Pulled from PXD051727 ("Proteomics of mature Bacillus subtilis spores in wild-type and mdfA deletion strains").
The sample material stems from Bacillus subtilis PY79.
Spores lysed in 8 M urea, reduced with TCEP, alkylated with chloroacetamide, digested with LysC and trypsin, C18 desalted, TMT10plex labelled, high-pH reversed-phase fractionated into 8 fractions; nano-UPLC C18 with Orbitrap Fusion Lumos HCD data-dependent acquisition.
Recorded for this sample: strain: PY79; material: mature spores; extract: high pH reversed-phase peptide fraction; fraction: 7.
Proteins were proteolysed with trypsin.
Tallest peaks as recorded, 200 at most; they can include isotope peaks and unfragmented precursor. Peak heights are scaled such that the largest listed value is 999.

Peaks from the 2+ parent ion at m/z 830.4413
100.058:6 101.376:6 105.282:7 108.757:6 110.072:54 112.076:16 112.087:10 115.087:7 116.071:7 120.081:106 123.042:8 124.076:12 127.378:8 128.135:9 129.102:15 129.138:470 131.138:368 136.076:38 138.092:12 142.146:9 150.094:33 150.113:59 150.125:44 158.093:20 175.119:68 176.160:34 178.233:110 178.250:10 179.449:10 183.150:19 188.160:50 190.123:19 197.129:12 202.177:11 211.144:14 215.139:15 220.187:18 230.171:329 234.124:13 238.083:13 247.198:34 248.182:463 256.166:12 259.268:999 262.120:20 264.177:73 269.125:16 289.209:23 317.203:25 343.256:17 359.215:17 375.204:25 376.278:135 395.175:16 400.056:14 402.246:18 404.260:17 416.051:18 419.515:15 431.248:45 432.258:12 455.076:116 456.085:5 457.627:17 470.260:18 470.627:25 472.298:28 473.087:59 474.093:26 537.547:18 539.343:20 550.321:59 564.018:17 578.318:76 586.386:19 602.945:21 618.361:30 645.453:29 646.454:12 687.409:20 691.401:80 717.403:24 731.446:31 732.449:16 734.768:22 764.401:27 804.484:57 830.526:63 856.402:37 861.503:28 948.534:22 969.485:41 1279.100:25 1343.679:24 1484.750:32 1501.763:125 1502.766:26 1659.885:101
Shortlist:
1) (tmt)-SNFLLGSFNFER	confident
Modified residues: a TMT 6/10/11-plex tag on the N-terminus | Chemical formula: C74[13C]4H115N18[15N]O21 | Error: +3.7 ppm | Backbone bonds with an ion: 8 of 11 | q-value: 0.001 | Protein's organism: Bacillus subtilis | Residues the ladder does not order: F8-E11
Peak identities:
m/z 112.087: imm R-17
m/z 120.081: imm F
m/z 128.135: reporter
m/z 129.138: reporter
m/z 131.138: reporter
m/z 158.093: y_1-17
m/z 175.119: y_1
m/z 230.171: whole tag
m/z 289.209: a_1
m/z 317.203: b_1
m/z 431.248: b_2
m/z 550.321: a_3
m/z 578.318: b_3
m/z 691.401: b_4
m/z 804.484: b_5
m/z 856.402: y_7
m/z 861.503: b_6
m/z 948.534: b_7
m/z 969.485: y_8
m/z 1343.679: y_11
m/z 1659.885: parent